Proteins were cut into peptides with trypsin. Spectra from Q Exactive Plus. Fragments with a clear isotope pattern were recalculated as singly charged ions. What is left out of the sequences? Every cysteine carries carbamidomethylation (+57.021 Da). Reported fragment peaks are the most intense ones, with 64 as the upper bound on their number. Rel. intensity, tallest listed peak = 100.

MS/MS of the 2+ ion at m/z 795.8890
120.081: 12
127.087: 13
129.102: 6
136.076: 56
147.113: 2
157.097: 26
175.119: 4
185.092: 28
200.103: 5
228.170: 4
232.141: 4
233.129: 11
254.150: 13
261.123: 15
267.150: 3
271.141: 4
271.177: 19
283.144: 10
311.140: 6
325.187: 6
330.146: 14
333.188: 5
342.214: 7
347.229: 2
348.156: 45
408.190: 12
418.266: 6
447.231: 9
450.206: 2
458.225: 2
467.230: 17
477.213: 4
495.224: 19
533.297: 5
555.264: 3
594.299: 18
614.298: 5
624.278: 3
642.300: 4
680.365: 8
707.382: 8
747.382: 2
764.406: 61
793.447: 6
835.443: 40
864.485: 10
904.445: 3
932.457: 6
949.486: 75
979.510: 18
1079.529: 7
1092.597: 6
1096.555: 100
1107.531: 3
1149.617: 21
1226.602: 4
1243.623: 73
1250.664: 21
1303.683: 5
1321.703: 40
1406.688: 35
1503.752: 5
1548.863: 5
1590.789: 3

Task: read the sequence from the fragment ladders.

For precursor m/z 795.8890 and charge 2+: neutral mass 1589.763 Da.

y series | from C-terminus | start H2O + H+ (19.018):
y1 175.119: +156.101 = R
y2 232.141: +57.022 = G
y3 333.188: +101.047 = T
y4 447.231: +114.043 = N
y5 594.299: +147.068 = F
y6 707.382: +113.083 = L/I
y7 764.406: +57.024 = G
y8 835.443: +71.037 = A
y9 949.486: +114.043 = N
y10 1096.555: +147.069 = F
y11 1243.623: +147.068 = F
y12 1406.688: +163.065 = Y
y13 1503.752: +97.064 = P
Subtracting the last y ion from MH+: 87.02 = S

From a start of one proton (1.007), the b ions read from the N-terminal end:
b2 185.092: +184.085 = possibly P + S
b3 348.156: +163.064 = Y
b4 495.224: +147.068 = F

SPYFFNAGLFNTGR is the matched peptide, and its calculated mass is 1589.763 Da. The steps do not tell L from I, so the letters chosen there are not shown by the ladders.

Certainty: secure, 99%
Peak identities:
imm. F	120.081
imm. Y	136.076
a2	157.097
y1	175.119
b2	185.092
y2	232.141
internal PY-CO	233.129
internal PY	261.123
internal YF-CO	283.144
internal YF	311.140
b3-H2O	330.146
y3	333.188
b3	348.156
internal PYF	408.190
y4	447.231
a4	467.230
b4-H2O	477.213
b4	495.224
internal PYFF	555.264
y5	594.299
b5-H2O	624.278
y6	707.382
y7-NH3	747.382
y7	764.406
y8	835.443
y9-NH3	932.457
y9	949.486
y10-NH3	1079.529
y10	1096.555
y11-NH3	1226.602
y11	1243.623
y12	1406.688
y13	1503.752